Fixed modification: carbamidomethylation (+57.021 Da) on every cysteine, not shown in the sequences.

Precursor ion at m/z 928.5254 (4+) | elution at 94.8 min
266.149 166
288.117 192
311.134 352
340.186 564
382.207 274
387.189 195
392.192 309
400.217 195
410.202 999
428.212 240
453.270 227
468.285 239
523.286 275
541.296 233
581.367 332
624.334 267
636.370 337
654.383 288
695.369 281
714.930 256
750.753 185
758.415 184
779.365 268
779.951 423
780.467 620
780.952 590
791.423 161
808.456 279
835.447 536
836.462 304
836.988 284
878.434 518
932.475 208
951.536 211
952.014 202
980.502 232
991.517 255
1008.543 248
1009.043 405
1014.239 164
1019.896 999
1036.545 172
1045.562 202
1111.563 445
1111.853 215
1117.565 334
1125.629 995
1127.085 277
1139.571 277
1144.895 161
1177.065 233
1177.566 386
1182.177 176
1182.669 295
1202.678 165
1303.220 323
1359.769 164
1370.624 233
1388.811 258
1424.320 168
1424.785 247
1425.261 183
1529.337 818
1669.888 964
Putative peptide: IISGPSVPIEIGNALPLEKIPLGTAIHNIELSYNK
Certainty: good, 90%
Lower-ranked matches: none in contention
Mass error: +1.8 ppm
Backbone bonds with an ion: 10 of 34
Source protein: Large ribosomal subunit protein uL2c (rpl2, D1J749)
Order not shown by the fragments: I1-P5, S6-V7, P8-E10, G12-A14, P16-I20, P21-I26, N28-E30, L31-K35
Labelled peaks:
266.149 166 none
288.117 192 none
311.134 352 none
340.186 564 int(PIE)
382.207 274 none
387.189 195 none
392.192 309 none
400.217 195 none
410.202 999 none
428.212 240 none
453.270 227 int(PIEI)
468.285 239 b(5)
523.286 275 none
541.296 233 none
581.367 332 int(PLEKI)
624.334 267 y(5)
636.370 337 b(7)-18
654.383 288 b(7)
695.369 281 none
714.930 256 none
750.753 185 y(20)^3
758.415 184 none
779.365 268 none
779.951 423 none
780.467 620 none
780.952 590 none
791.423 161 none
808.456 279 none
835.447 536 y(15)^2
836.462 304 none
836.988 284 none
878.434 518 none
932.475 208 none
951.536 211 none
952.014 202 none
980.502 232 y(8)
991.517 255 none
1008.543 248 none
1009.043 405 none
1014.239 164 none
1019.896 999 y(28)^3
1036.545 172 none
1045.562 202 none
1111.563 445 none
1111.853 215 none
1117.565 334 y(9)
1125.629 995 y(20)^2
1127.085 277 none
1139.571 277 none
1144.895 161 none
1177.065 233 none
1177.566 386 none
1182.177 176 y(21)^2
1182.669 295 y(21)^2 M+1
1202.678 165 none
1303.220 323 y(24)^2
1359.769 164 y(25)^2
1370.624 233 none
1388.811 258 none
1424.320 168 none
1424.785 247 none
1425.261 183 none
1529.337 818 y(28)^2
1669.888 964 y(15)

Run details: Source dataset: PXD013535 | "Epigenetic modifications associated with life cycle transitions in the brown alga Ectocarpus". Taxon: Ectocarpus siliculosus. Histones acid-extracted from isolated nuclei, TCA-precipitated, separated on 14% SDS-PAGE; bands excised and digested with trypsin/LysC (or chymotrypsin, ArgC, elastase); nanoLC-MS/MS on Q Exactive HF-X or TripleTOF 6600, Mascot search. Recorded for this sample: strain: Ec32; material: histones from isolated nuclei; extract: acid-extracted histones, SDS-PAGE gel band, protease digest. Peptides were produced with trypsin as the protease. Mass spectrometer: Q Exactive HF-X. Fragmentation method: HCD.